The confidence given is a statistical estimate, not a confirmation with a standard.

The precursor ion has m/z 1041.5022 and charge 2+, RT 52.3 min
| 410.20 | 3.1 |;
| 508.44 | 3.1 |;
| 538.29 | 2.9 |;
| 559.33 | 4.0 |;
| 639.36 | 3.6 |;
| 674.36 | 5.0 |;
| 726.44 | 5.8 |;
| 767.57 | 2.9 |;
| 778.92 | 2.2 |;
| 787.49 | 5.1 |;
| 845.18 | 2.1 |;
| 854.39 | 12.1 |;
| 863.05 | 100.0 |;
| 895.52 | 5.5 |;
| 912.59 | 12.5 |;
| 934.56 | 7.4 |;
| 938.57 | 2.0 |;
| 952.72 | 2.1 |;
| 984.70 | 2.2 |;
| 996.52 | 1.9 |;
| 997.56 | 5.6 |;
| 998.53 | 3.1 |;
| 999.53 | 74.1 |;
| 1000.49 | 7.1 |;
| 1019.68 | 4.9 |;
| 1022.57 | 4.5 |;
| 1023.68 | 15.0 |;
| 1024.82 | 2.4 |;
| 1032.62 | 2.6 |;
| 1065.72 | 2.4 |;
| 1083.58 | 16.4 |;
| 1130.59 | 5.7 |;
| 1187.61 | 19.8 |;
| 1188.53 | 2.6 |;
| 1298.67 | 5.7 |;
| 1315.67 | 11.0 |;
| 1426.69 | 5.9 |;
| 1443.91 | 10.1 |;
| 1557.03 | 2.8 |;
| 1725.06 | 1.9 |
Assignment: EEVPALQQGMPDLDNAAQR
Match confidence: 99%
Calculated mass: 2080.9848 Da
Mass error: +2.4 ppm
Explained intensity: 84%
Precursor neutral mass: 2080.990 Da
Peak labels:
b5-H2O	508.44
y5	559.33
b6	639.36
y6	674.36
b7	767.57
y14++	778.92
y7	787.49
y16-H2O++ or y16-NH3++	854.39
y16++	863.05
b8	895.52
y17++	912.59
b9-H2O	934.56
b9	952.72
y9	999.53
y9 isotope	1000.49
prec-H2O++	1032.62
b10	1083.58
y10	1130.59
y11	1187.61
y11 isotope	1188.53
y12-NH3	1298.67
y12	1315.67
y13-NH3	1426.69
y13	1443.91

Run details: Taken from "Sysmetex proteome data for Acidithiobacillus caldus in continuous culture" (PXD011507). Sample organism: Acidithiobacillus caldus. Sample conditions: strain: DSM 8584; genome: GCF_000175575.2; setting: axenic continuous culture, 38 °C; medium: Mackintosh basal salt medium with 5 mM potassium tetrathionate, pH 2.0. Digestion enzyme: trypsin. Instrument: LTQ Orbitrap Elite, CID. Low-resolution MS/MS; allow 0.5 m/z on fragment masses.